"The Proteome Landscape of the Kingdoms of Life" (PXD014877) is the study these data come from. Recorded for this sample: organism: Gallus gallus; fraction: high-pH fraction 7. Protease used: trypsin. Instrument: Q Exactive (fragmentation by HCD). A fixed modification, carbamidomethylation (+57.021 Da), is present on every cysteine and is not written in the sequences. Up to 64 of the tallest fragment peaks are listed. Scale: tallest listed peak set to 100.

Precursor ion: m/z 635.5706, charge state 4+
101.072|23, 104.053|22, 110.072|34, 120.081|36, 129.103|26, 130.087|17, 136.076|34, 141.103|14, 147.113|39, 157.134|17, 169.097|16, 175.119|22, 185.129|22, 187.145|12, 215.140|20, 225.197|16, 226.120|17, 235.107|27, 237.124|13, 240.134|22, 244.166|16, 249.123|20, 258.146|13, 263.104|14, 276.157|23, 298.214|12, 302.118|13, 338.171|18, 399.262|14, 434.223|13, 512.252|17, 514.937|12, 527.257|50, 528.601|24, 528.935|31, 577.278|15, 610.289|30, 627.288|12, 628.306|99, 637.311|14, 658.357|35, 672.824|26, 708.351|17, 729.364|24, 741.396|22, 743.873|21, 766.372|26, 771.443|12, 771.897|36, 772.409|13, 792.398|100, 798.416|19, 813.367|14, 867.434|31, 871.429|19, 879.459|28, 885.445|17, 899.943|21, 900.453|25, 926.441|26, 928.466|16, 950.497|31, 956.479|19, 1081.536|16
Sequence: RGPTDTLGSAPAASGHYELPWVEK, probability 0.99
Modified residues: none; Elemental formula: C113H171N31O36; Bond coverage: 13 of 23; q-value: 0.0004; Protein match: Replication factor C subunit 2 (RFC2, P53033); Protein positions: 23-46; Taxon: Gallus gallus; Residues whose order the peaks leave open: R1-D5, S14-E18, P20-V22
Matched peaks: 792.398 (y14++); 628.306 (b6); 527.257 (b5); 147.113 (y1); 658.357 (y5); 136.076 (imm. Y); 110.072 (imm. H); 528.935 (y14+++ isotope); 867.434 (b9-H2O); 610.289 (b6-H2O); 672.824 (y11++); 129.103 (y1-H2O); 528.601 (y14+++); 276.157 (y2); 741.396 (b7); 240.134 (int. APA); 743.873 (y13++); 899.943 (y17++); 215.140 (int. TL); 871.429 (y16++); 956.479 (b10); 798.416 (b8); 885.445 (b9); 512.252 (int. PWVE); 708.351 (y12++); 130.087 (y1-NH3); 169.097 (int. AP); 141.103 (int. AP-CO); 258.146 (y2-H2O); 434.223 (b9-H2O++); 187.145 (int. TL-CO); 771.443 (y6)